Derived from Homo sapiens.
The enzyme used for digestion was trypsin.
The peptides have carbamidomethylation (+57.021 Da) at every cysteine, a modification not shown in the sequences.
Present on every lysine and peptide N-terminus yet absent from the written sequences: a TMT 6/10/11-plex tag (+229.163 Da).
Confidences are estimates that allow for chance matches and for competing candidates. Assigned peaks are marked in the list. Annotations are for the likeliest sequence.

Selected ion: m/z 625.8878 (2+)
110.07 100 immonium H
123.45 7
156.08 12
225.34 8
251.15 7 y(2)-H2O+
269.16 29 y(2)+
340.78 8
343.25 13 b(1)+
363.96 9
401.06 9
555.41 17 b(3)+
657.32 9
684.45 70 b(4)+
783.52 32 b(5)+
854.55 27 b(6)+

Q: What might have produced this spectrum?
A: LVLEVAQHL (confident)

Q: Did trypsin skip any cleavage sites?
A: It has none.